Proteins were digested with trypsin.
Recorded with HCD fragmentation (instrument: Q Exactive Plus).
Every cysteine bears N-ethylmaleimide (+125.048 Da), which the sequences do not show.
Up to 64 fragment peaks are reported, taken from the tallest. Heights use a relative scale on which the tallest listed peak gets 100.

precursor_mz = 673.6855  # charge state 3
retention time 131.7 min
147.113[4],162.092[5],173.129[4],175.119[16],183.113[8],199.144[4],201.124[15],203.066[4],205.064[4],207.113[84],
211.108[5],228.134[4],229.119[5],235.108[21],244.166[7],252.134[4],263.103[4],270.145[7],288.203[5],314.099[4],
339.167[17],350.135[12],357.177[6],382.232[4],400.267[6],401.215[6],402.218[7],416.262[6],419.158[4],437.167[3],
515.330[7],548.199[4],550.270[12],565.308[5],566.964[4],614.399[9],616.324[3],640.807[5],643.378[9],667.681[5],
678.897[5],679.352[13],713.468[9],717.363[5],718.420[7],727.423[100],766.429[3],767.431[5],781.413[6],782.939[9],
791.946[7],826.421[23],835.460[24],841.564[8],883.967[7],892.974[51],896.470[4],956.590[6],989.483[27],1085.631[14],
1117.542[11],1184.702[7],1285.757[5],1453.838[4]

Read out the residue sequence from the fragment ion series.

The precursor ion (m/z 673.6855, charge 3+) has a neutral mass of 2018.035 Da.

y series, C-terminal residue first, counted from water plus a proton (19.018):
y1 175.119: +156.101 = R
y3 416.262: +241.143 = possibly L/I + Q (order not shown)
y4 515.330: +99.068 = V
y5 614.399: +99.069 = V
y6 713.468: +99.069 = V
y7 841.564: +128.096 = K
y8 956.590: +115.026 = D
y9 1085.631: +129.041 = E
y10 1184.702: +99.071 = V
y11 1285.757: +101.055 = T
y13 1453.838: +168.081 = possibly A + P (order not shown)
MH+ exceeds the last y ion by 565.20, corresponding to a stretch of undetermined residues

b series | from N-terminus | start H+ (1.007):
b2 235.108: +234.101 = possibly A + Y, or F + S, or H + P (order not shown)
b3 350.135: +115.027 = D
b4 437.167: +87.032 = S

Between the cleavages of b 437.167 and y 1453.838, by the precursor mass: 129.04 = E

Result: <234.101>DSE<168.081>TVEDKVVV<241.143>R, incomplete where a mass is shown.

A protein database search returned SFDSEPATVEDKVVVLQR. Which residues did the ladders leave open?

234.101 Da is SF, whose residues add up to 234.100.
168.081 Da is PA, whose residues add up to 168.090.
241.143 Da is LQ, whose residues add up to 241.143.
Its calculated mass is 2018.032 Da, and the precursor gives 2018.035.

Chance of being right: 0.99
Assigned peaks: 175.119 (y1) | 416.262 (y3) | 515.330 (y4) | 614.399 (y5) | 713.468 (y6) | 841.564 (y7) | 956.590 (y8) | 1085.631 (y9) | 1184.702 (y10) | 1285.757 (y11) | 643.378 (y11^2+) | 678.897 (y12^2+) | 1453.838 (y13) | 727.423 (y13^2+) | 791.946 (y14^2+) | 835.460 (y15^2+) | 892.974 (y16^2+) | 235.108 (b2) | 350.135 (b3) | 437.167 (b4) | 718.420 (y13-H2O^2+) | 782.939 (y14-H2O^2+) | 883.967 (y16-H2O^2+) | 419.158 (b4-H2O) | 548.199 (b5-H2O) | 207.113 (a2) | 667.681 (precursor-H2O^3+) | 173.129 (int TV-CO) | 183.113 (int TV-H2O) | 199.144 (int VV) | 201.124 (int TV) | 203.066 (int DS) | 211.108 (int VE-H2O) | 229.119 (int VE) | 252.134 (int PAT-H2O) | 263.103 (int FD) | 270.145 (int PAT)